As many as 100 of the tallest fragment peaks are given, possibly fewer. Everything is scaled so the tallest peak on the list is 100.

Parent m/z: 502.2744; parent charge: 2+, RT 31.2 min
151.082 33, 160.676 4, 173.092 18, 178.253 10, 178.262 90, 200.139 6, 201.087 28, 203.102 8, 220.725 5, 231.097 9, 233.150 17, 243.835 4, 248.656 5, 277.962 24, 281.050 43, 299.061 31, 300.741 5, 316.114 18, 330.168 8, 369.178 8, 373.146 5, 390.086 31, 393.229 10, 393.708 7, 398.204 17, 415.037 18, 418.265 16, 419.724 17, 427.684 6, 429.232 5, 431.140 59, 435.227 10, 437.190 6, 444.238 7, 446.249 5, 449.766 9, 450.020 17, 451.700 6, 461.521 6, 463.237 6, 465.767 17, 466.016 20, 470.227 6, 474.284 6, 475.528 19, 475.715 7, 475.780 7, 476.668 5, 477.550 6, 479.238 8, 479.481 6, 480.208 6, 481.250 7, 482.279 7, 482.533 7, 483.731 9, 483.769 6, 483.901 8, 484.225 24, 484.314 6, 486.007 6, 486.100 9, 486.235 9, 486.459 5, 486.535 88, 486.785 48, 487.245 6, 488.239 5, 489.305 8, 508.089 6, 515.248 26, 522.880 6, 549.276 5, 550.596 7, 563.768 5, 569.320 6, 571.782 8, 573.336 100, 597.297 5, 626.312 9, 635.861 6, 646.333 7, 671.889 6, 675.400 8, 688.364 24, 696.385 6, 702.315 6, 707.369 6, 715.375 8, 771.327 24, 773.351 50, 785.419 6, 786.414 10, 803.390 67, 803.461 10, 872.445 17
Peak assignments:
418.265 → y4
489.305 → y5
675.400 → y7
803.461 → y8
201.087 → b2
515.248 → b5
785.419 → b8
872.445 → b9
393.229 → y8-H2O²⁺
173.092 → a2
Top hit: AEQSVAKASL (90%)
Molecular formula: C42H74N12O16; Precursor error: -0.3 ppm; Intensity explained: 10%; Bond coverage: 6 of 9; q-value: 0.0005; From protein: Zinc finger protein 517 (ZNF517, Q6ZMY9); Protein positions: 80-89; Organism: Homo sapiens; Observed mass: 1002.534 Da; Order not shown by the fragments: A1-E2, S4-V5, K7-A8
Further peaks fit a co-eluting peptide: AEDDPSRTL (2+, m/z 502.24): y2 233.150, b3 316.114, b4 431.140, y5 573.336, y6 688.364, b7 771.327, y7 803.390

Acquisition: The material is from Homo sapiens. Recorded for this sample: material: brain tumor tissue; clinical group: medulloblastoma; extract: HLA class I immunoprecipitation (W6/32). Sample preparation did not include digestion with a protease. Acquisition details: instrument Orbitrap Fusion Lumos, fragmentation CID.